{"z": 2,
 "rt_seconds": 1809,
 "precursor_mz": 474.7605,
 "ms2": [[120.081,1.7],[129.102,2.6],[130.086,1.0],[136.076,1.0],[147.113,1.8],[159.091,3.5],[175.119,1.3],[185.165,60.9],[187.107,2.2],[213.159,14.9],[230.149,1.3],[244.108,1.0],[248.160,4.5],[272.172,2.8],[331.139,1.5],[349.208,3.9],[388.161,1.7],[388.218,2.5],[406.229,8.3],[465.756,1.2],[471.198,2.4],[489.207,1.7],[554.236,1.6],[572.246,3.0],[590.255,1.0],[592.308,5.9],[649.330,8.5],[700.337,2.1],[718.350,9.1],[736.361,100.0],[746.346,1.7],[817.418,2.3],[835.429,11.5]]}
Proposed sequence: LVSGWGTTK (confidence 99%)
Modified residues: none | Molecular formula: C43H69N11O13 | Error: -1.2 ppm | From protein: Kallikrein-5 (KLK5, Q9Y337) | Neutral mass: 947.506 Da
Marked peaks: y1 (147.113), y2 (248.160), y3 (349.208), y4 (406.229), y5 (592.308), y6 (649.330), y7 (736.361), y8 (835.429), b2 (213.159), y1-H2O (129.102), y1-NH3 (130.086), y2-H2O (230.149), y4-H2O (388.218), y7-H2O (718.350), y8-H2O (817.418), a2 (185.165), p-H2O^2 (465.756), int. VS (187.107), int. GW (244.108), int. SGW (331.139), int. SGWG (388.161), imm. W (159.091)

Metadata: Taxon: Homo sapiens. Fragmented by HCD.